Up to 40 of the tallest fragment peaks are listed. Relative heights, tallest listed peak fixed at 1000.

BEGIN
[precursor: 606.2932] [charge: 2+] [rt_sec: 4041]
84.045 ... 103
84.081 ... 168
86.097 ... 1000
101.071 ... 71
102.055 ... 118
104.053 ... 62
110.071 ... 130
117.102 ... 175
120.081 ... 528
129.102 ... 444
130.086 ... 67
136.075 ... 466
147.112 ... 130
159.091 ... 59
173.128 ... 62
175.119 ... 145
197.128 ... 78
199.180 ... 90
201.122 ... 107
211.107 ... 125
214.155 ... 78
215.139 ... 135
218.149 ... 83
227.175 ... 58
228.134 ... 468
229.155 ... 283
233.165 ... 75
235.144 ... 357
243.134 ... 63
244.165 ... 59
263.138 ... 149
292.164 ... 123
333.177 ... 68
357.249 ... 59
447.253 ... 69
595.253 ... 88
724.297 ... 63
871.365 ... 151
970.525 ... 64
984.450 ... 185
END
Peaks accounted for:
* 147.112 = y1+
* 218.149 = y2+
* 333.177 = y3+
* 595.253 = y5+
* 724.297 = y6+
* 871.365 = y7+
* 984.450 = y8+
* 228.134 = b2+
* 129.102 = y1-H2O+
* 130.086 = y1-NH3+
* 201.122 = y2-NH3+
* 211.107 = b2-NH3+
* 84.045 = imm E-H2O
* 84.081 = imm K-NH3
* 86.097 = imm L/I
* 101.071 = imm Q
* 102.055 = imm E
* 104.053 = imm M
* 120.081 = imm F
Candidate: VQIFEMMDAK - 0.99
Mods: none | Precursor error: -0.6 ppm | Explained intensity: 59% | Backbone bonds with an ion: 7 of 9 | Source protein: Serine/threonine-protein kinase Nek6 (NEK6, Q9HC98) | Organism: Homo sapiens | Observed mass: 1210.572 Da | Stretches of unproven order: V1-Q2

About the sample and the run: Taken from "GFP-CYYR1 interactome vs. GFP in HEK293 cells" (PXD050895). Material from Homo sapiens was analysed. Experimental condition: strain: HEK293; material: cell lysate; extract: GFP-Trap affinity pull-down. Protein cleavage by trypsin. Fragmentation by HCD; spectra measured on Q Exactive HF-X.